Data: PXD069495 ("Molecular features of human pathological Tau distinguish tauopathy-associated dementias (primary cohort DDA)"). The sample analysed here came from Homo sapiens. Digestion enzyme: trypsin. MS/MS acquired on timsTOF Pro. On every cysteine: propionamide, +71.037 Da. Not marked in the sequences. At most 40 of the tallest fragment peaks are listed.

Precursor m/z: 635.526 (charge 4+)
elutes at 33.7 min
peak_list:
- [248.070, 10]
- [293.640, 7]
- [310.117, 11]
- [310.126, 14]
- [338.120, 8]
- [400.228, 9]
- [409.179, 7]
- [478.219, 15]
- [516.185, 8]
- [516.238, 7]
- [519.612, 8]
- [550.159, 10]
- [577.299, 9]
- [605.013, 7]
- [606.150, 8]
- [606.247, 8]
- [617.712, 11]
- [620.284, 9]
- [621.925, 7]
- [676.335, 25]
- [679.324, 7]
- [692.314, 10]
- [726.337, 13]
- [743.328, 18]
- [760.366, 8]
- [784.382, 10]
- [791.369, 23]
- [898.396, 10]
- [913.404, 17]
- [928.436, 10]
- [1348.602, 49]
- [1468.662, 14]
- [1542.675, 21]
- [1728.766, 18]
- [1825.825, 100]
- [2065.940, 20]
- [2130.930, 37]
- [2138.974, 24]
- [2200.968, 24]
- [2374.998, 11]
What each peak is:
ion	m/z
y3	400.228
y5	676.335
y6	791.369
y7	928.436
y11	1348.602
y12++	743.328
y13	1542.675
y14	1728.766
y15	1825.825
y15++	913.404
y18	2130.930
b2	338.120
b16+++	621.925
y12-NH3	1468.662
a2	310.126
internal PWGH	478.219
Suggested sequence: YCAGTM[Oxidation]PWGHPGEHHDFEPQR
Match confidence: secure, 99%
Calculated mass: 2538.0593 Da; Bonds covered: 11 of 20; Source protein: Diacylglycerol kinase zeta (DGKZ, Q13574); Residues: 533-553; Protein's organism: Homo sapiens; Neutral mass: 2538.075 Da; Order not shown by the fragments: Y1-C2, G4-M6, P11-H14, F17-E18, P19-R21